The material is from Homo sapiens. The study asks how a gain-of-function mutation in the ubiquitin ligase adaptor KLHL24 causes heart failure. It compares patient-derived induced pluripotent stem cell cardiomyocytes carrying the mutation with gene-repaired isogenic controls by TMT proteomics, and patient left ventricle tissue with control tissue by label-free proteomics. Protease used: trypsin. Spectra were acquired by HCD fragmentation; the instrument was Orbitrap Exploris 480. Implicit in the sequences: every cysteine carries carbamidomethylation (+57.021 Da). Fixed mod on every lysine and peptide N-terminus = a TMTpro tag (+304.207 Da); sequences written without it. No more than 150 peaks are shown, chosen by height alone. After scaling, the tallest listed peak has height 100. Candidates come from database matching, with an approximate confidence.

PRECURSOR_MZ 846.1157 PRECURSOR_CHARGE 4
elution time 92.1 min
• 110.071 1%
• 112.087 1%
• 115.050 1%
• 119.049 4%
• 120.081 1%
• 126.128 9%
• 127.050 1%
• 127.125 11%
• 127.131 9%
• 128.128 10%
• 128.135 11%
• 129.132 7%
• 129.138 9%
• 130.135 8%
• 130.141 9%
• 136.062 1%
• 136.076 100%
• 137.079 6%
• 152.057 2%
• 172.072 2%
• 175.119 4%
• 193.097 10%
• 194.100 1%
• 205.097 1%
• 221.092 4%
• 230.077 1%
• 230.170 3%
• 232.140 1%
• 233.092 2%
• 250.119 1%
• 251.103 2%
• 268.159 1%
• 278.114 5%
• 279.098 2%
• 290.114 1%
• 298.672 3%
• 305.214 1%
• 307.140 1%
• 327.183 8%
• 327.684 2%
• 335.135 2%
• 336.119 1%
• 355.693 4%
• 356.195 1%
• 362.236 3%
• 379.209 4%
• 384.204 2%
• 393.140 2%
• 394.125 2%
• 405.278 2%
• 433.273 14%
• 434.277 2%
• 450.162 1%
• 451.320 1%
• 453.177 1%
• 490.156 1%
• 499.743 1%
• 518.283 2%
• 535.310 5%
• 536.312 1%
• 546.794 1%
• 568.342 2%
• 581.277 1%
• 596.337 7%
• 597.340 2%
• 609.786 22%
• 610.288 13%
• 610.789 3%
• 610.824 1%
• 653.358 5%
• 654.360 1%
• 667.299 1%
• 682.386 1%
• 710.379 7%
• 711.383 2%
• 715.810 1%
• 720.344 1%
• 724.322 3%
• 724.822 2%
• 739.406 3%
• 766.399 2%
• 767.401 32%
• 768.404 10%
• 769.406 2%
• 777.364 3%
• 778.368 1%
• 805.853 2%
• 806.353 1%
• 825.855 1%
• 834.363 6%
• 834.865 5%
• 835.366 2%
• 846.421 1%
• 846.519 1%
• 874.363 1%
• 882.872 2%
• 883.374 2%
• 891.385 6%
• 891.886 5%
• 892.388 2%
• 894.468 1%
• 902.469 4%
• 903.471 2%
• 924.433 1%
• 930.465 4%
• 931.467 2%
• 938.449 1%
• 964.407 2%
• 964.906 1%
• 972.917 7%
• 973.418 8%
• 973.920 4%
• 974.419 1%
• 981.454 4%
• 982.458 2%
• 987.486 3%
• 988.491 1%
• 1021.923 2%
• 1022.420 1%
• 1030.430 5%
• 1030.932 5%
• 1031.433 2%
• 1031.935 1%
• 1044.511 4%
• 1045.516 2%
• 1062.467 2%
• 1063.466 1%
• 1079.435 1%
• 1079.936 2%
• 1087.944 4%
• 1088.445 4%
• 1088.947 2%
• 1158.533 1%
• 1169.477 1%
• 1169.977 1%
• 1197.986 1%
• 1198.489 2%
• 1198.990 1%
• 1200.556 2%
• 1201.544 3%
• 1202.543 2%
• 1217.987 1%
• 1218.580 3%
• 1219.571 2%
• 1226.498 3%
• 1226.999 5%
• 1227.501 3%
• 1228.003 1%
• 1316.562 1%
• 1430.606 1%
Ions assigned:
175.119	y1
232.140	y2
379.209	y3
535.310	y4
268.159	y4 2+
499.743	y9 2+
581.277	y10 2+
609.786	y11 2+
667.299	y12 2+
724.322	y13 2+
805.853	y14 2+
834.363	y15 2+
891.385	y16 2+
972.917	y17 2+
1030.430	y18 2+
1087.944	y19 2+
1169.477	y20 2+
1197.986	y21 2+
1226.498	y22 2+
362.236	b1
433.273	b2
596.337	b3
653.358	b4
710.379	b5
767.401	b6
930.465	b7
987.486	b8
1044.511	b9
518.283	y4-NH3
720.344	y6-NH3
777.364	y7-NH3
924.433	y8-NH3
981.454	y9-NH3
1200.556	y11-H2O
1201.544	y11-NH3
1316.562	y12-NH3
1430.606	y13-NH3
715.810	y13-NH3 2+
825.855	y15-NH3 2+
882.872	y16-NH3 2+
964.407	y17-NH3 2+
1021.923	y18-NH3 2+
1079.435	y19-NH3 2+
1217.987	y22-NH3 2+
405.278	a2
568.342	a3
682.386	a5
739.406	a6
902.469	a7
115.050	internal GG
172.072	internal NG
193.097	internal YG-CO
205.097	internal GF
221.092	internal YG
230.077	internal ND
250.119	internal YN-CO
251.103	internal YD-CO
278.114	internal YN
279.098	internal YD
335.135	internal YNG
336.119	internal GYD
393.140	internal DYN
394.125	internal YDD
450.162	internal DYNG
112.087	immonium R-NH3
120.081	immonium F
136.076	immonium Y
305.214	cleaved tag
126.128	tag reporter
127.125	tag reporter
127.131	tag reporter
128.128	tag reporter
128.135	tag reporter
129.132	tag reporter
129.138	tag reporter
130.135	tag reporter
130.141	tag reporter
137.079	immonium Y 13C
194.100	internal YG-CO 13C
434.277	b2 13C
536.312	y4 13C
597.340	b3 13C
610.288	y11 2+ 13C
610.789	y11 2+ 13C2
654.360	b4 13C
711.383	b5 13C
724.822	y13 2+ 13C
768.404	b6 13C
769.406	b6 13C2
778.368	y7-NH3 13C
806.353	y14 2+ 13C
834.865	y15 2+ 13C
835.366	y15 2+ 13C2
883.374	y16-NH3 2+ 13C
891.886	y16 2+ 13C
892.388	y16 2+ 13C2
903.471	a7 13C
931.467	b7 13C
964.906	y17-NH3 2+ 13C
973.418	y17 2+ 13C
973.920	y17 2+ 13C2
974.419	y17 2+ 13C3
982.458	y9-NH3 13C
988.491	b8 13C
1022.420	y18-NH3 2+ 13C
1030.932	y18 2+ 13C
1031.433	y18 2+ 13C2
1031.935	y18 2+ 13C3
1045.516	b9 13C
1079.936	y19-NH3 2+ 13C
1088.445	y19 2+ 13C
1088.947	y19 2+ 13C2
1169.977	y20 2+ 13C
1198.489	y21 2+ 13C
1198.990	y21 2+ 13C2
1202.543	y11-NH3 13C
1226.999	y22 2+ 13C
1227.501	y22 2+ 13C2
1228.003	y22 2+ 13C3
Proposed peptide: GAYGGGYGGYDDYNGYNDGYGFGSDRFGR
Posterior probability: 99%
Lower-ranked matches: none
Modified residues: only the fixed ones
Formula: C144[13C]7H198N38[15N]2O50
Precursor error: -0.6 ppm
Cleavages seen: 24 of 28
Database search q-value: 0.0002
Order not shown by the fragments: G21-D25